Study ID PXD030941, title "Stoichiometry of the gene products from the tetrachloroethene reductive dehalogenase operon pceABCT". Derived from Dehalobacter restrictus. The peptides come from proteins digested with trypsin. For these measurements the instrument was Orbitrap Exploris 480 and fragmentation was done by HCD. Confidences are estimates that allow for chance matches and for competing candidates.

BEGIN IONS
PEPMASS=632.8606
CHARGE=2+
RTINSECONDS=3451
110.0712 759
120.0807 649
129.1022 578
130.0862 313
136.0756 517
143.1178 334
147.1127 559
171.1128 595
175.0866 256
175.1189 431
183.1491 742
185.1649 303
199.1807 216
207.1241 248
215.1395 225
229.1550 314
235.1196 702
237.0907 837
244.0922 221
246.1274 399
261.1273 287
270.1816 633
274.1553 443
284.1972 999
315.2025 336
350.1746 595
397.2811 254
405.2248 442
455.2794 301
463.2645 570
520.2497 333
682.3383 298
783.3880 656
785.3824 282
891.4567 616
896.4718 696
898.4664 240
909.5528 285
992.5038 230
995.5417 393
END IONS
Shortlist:
1) VGIVITGSEVYK [90%]
Mods: none
Formula: C58H97N13O18
Theoretical neutral mass: 1263.7075 Da
Explained intensity: 26%
Bond coverage: 5 of 11
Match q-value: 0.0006
Protein: Molybdopterin molybdenumtransferase (GQ588_12070, A0A857DLS2)
Protein positions: 173-184
Precursor neutral mass: 1263.707 Da
Order not fixed by the main ion series: V1-I3, G7-Y11
Annotated peaks:
m/z 147.1127: y1
m/z 682.3383: y6
m/z 783.3880: y7
m/z 896.4718: y8
m/z 995.5417: y9
m/z 270.1816: b3
m/z 130.0862: y1-NH3
m/z 129.1022: a2
m/z 136.0756: Imm-Y